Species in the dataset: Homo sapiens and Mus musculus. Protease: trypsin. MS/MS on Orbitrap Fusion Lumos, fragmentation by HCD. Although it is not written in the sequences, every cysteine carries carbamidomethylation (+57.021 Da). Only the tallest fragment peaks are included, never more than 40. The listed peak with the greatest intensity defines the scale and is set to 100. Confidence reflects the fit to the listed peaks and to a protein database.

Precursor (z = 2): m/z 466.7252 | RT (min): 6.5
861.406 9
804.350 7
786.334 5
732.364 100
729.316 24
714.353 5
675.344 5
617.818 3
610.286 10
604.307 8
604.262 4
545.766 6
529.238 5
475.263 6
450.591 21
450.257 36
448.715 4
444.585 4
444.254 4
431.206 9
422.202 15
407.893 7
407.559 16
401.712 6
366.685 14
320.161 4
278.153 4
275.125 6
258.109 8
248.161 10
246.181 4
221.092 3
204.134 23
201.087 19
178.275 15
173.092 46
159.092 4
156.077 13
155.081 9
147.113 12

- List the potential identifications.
  AEGAERDGK (99%)

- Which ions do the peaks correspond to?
  147.113 (y1); 173.092 (a2); 201.087 (b2); 204.134 (y2); 258.109 (b3); 366.685 (y7²⁺); 422.202 (y8-H2O²⁺); 431.206 (y8²⁺); 475.263 (y4); 604.307 (y5); 675.344 (y6); 714.353 (y7-H2O); 729.316 (b7); 732.364 (y7); 786.334 (b8); 861.406 (y8)

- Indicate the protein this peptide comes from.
  Coatomer subunit beta' (COPB2, P35606, Homo sapiens), residues 716 to 724 (other genes whose proteins hold it: 1).